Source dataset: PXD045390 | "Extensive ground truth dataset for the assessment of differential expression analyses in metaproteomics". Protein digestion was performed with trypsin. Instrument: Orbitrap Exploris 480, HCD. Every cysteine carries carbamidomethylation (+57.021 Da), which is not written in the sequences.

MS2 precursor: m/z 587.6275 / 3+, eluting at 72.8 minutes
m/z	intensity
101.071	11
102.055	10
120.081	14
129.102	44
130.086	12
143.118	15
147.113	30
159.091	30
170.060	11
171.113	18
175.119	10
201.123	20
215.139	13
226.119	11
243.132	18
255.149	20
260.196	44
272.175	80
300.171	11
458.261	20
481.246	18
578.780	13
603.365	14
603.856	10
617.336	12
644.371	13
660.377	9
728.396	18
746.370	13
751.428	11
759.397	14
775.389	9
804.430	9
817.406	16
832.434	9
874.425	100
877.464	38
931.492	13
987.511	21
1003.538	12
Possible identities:
1. NPDDSINKPEYLDLK - 0.90
Modifications: none; Molecular formula: C77H121N19O28; Calculated monoisotopic mass: 1759.8628 Da; Precursor mass error: -1.2 ppm
Labelled peaks: y1 at 147.113; y2 at 260.196; y7 at 877.464; y13^2+ at 775.389; y1-18 at 129.102; y1-17 at 130.086; imm. E at 102.055
Likely co-fragmented peptide: WIDDGNNIVK, charge 2, m/z 587.30; its peaks: b2 at 300.171; y6 at 644.371; y7 at 759.397; y8 at 874.425; y9 at 987.511